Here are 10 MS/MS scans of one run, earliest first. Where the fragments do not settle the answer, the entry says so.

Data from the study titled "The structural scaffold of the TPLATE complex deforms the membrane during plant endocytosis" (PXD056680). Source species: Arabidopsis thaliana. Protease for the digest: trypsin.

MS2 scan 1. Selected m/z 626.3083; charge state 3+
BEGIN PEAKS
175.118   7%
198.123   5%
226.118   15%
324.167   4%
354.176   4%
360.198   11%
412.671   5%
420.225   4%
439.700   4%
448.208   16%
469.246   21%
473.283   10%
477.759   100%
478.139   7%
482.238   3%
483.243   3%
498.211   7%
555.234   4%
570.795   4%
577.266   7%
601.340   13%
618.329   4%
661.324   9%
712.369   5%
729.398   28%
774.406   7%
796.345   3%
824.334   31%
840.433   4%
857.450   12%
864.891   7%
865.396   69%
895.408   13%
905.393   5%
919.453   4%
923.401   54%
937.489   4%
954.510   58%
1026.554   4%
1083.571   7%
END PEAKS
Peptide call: [Carbamyl]-VSHMGPDGVPQQQLGQR
Confidence: toss-up
Identified fragments: 175.118 y(1) | 198.123 internal PQ-CO | 226.118 internal PQ | 354.176 internal PQQ | 360.198 y(3) | 412.671 b(8) 2+ | 469.246 y(8)-NH3 2+ | 473.283 y(4) | 477.759 y(8) 2+ | 482.238 internal PQQQ | 498.211 b(4) | 555.234 b(5) | 601.340 y(5) | 712.369 y(6)-NH3 | 729.398 y(6) | 824.334 b(8) | 840.433 y(7)-NH3 | 857.450 y(7) | 895.408 a(9) | 905.393 b(9)-H2O | 923.401 b(9) | 937.489 y(8)-NH3 | 954.510 y(8)

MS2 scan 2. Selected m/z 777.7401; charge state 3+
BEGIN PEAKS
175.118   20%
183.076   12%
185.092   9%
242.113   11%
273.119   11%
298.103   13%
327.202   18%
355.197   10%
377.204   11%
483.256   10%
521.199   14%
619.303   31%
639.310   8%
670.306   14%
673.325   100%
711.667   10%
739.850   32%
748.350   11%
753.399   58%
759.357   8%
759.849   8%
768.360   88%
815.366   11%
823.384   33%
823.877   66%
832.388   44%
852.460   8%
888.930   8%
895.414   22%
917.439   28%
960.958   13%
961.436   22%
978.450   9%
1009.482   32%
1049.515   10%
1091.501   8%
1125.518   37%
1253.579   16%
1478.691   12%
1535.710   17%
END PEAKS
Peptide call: [Carbamidomethyl]-SQPLQDAPNSSLALVPPQQQR
Confidence: toss-up
Identified fragments: 175.118 y(1) | 273.119 b(2) | 377.204 y(6) 2+ | 483.256 b(4) | 753.399 y(6) | 852.460 y(7)

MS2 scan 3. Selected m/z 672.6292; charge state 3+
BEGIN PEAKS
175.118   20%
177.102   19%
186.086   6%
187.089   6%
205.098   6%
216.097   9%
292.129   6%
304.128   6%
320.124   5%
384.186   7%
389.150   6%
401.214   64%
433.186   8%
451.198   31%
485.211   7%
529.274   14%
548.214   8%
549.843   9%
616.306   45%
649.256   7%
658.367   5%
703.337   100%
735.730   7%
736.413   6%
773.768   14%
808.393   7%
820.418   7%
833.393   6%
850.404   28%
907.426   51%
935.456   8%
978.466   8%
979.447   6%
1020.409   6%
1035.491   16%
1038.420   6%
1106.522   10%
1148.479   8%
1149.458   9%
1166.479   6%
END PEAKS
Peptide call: FD[Dehydrated]SFNTSEAGAGFSSQPER
Confidence: long shot
Alternative assignments: FDSFNTS[Dehydrated]EAGAGFSSQPER - long shot; FDS[Dehydrated]FNTSEAGAGFSSQPER - long shot; FDSFNT[Dehydrated]SEAGAGFSSQPER - long shot
Same sequence; the site is what is uncertain.
Identified fragments for the leading candidate: 175.118 y(1) | 177.102 internal GF-CO | 186.086 internal GAG | 205.098 internal GF | 216.097 internal NT | 292.129 internal GFS | 304.128 a(3) | 384.186 y(3)-NH3 | 401.214 y(3) | 529.274 y(4) | 616.306 y(5) | 703.337 y(6) | 850.404 y(7) | 907.426 y(8) | 978.466 y(9) | 1020.409 b(10)-H2O | 1035.491 y(10) | 1038.420 b(10) | 1106.522 y(11) | 1148.479 b(12)-H2O | 1149.458 b(12)-NH3 | 1166.479 b(12)

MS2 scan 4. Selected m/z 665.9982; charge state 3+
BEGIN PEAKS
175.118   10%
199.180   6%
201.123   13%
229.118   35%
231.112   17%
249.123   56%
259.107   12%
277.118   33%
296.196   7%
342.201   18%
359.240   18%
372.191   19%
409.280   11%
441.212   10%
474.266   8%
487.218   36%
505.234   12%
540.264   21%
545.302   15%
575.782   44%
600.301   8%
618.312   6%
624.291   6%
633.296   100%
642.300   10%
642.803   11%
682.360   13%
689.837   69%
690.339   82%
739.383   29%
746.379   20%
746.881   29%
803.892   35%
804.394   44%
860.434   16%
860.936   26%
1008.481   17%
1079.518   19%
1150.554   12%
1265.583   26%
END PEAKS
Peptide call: EFLDLIDAAD[Dehydrated]ATGHADIAR
Confidence: likely
Alternative assignments: EFLDLIDAADAT[Dehydrated]GHADIAR - long shot
Same sequence; the site is what is uncertain.
Identified fragments for the leading candidate: 175.118 y(1) | 201.123 internal LD-CO | 229.118 internal LD | 249.123 a(2) | 259.107 b(2)-H2O | 277.118 b(2) | 342.201 internal LDL | 359.240 y(3) | 372.191 b(3)-H2O | 474.266 y(4) | 487.218 b(4)-H2O | 540.264 y(11) 2+ | 545.302 y(5) | 575.782 y(12) 2+ | 600.301 b(5)-H2O | 618.312 b(5) | 624.291 y(13)-H2O 2+ | 633.296 y(13) 2+ | 682.360 y(6) | 689.837 y(14) 2+ | 690.339 y(14) 2+ M+1 | 739.383 y(7) | 746.379 y(15) 2+ | 746.881 y(15) 2+ M+1 | 803.892 y(16) 2+ | 804.394 y(16) 2+ M+1 | 860.434 y(17) 2+ | 860.936 y(17) 2+ M+1 | 1008.481 y(10) | 1079.518 y(11) | 1150.554 y(12) | 1265.583 y(13)

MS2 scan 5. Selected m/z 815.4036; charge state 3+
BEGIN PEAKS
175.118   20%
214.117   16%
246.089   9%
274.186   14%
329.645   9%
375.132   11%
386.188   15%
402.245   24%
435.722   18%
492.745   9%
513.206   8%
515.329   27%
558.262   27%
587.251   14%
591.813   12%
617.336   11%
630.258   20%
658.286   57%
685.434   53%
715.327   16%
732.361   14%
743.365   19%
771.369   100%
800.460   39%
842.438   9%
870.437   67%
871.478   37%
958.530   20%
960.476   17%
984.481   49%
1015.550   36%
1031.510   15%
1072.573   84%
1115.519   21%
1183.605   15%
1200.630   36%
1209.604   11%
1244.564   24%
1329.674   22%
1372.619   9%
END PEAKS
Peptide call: M[Oxidation]ELS[Dehydrated]QAIVNMEQGGSADGLLQVR
Confidence: toss-up
Alternative assignments: M[Oxidation]E[Dehydrated]LSQAIVNMEQGGSADGLLQVR - long shot
Same sequence; the site is what is uncertain.
Identified fragments for the leading candidate: 175.118 y(1) | 214.117 internal VN | 246.089 internal NM | 274.186 y(2) | 375.132 internal NME | 402.245 y(3) | 515.329 y(4) | 587.251 b(5) | 591.813 y(12)-H2O 2+ | 658.286 b(6) | 685.434 y(6) | 771.369 b(7) | 800.460 y(7) | 842.438 a(8) | 870.437 b(8) | 958.530 y(9) | 984.481 b(9) | 1015.550 y(10) | 1072.573 y(11) | 1115.519 b(10) | 1183.605 y(12)-NH3 | 1200.630 y(12) | 1244.564 b(11) | 1329.674 y(13) | 1372.619 b(12)

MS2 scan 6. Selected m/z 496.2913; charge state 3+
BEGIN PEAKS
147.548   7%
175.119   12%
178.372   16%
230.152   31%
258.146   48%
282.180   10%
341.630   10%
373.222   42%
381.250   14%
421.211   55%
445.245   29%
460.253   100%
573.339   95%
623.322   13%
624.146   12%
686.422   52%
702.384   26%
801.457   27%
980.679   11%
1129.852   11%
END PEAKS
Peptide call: [Carbamidomethyl]-TVYPLAVILSPTR
Confidence: likely
Identified fragments: 175.119 y(1) | 230.152 a(2) | 258.146 b(2) | 282.180 internal PLA | 373.222 y(3) | 381.250 internal PLAV | 421.211 b(3) | 445.245 internal YPLA | 460.253 y(4) | 573.339 y(5) | 686.422 y(6) | 702.384 b(6) | 801.457 b(7)

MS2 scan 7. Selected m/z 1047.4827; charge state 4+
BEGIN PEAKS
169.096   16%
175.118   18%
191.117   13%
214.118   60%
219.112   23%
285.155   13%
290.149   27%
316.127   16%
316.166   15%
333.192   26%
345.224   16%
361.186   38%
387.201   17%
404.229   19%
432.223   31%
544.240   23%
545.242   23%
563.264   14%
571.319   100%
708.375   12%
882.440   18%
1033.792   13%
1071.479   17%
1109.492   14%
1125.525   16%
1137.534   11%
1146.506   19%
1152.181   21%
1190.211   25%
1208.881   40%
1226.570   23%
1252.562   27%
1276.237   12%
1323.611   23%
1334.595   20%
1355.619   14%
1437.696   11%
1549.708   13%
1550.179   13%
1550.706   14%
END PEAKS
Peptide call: unknown

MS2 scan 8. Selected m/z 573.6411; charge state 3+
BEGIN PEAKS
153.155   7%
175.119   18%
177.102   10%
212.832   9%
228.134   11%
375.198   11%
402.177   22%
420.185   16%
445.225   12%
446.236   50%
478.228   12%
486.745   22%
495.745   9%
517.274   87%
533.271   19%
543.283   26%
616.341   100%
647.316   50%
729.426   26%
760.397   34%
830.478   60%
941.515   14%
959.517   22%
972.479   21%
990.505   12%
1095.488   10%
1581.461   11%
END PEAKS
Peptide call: [Carbamidomethyl]-FGSALNIETLVAAAER
Confidence: likely
Identified fragments: 175.119 y(1) | 177.102 a(1) | 228.134 internal LN | 375.198 y(3) | 402.177 b(4)-H2O | 420.185 b(4) | 446.236 y(4) | 517.274 y(5) | 533.271 b(5) | 616.341 y(6) | 647.316 b(6) | 729.426 y(7) | 760.397 b(7) | 830.478 y(8) | 941.515 y(9)-H2O | 959.517 y(9) | 972.479 b(9)-H2O | 990.505 b(9)

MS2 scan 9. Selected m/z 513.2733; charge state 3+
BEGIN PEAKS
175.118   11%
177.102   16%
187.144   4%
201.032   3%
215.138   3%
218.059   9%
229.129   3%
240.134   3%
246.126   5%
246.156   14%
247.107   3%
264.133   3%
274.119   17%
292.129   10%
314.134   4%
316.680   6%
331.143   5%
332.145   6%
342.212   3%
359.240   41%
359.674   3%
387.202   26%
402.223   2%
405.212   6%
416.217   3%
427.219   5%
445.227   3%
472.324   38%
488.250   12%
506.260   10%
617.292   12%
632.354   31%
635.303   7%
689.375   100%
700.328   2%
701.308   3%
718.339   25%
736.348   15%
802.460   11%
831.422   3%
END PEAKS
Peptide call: [Carbamidomethyl]-FSITETLGC[Carbamidomethyl]ILAR
Confidence: likely
Identified fragments: 175.118 y(1) | 177.102 a(1) | 187.144 internal IT-CO | 215.138 internal IT | 218.059 internal GC[Carbamidomethyl] | 229.129 y(2)-NH3 | 246.156 y(2) | 264.133 a(2) | 274.119 b(2)-H2O | 292.129 b(2) | 314.134 internal TET-H2O | 316.680 y(5) 2+ | 331.143 internal LGC[Carbamidomethyl] | 332.145 internal TET | 342.212 y(3)-NH3 | 359.240 y(3) | 387.202 b(3)-H2O | 405.212 b(3) | 445.227 internal ITET | 472.324 y(4) | 488.250 b(4)-H2O | 506.260 b(4) | 617.292 b(5)-H2O | 632.354 y(5) | 635.303 b(5) | 689.375 y(6) | 718.339 b(6)-H2O | 736.348 b(6) | 802.460 y(7) | 831.422 b(7)-H2O

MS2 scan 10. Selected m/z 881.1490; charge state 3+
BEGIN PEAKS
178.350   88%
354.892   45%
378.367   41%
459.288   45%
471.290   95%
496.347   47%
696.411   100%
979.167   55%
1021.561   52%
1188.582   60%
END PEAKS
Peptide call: ISGTLLSLMIQYVSNPDLPQPLKN
Confidence: toss-up
Identified fragments: 471.290 y(4) | 696.411 y(6) | 1021.561 y(9)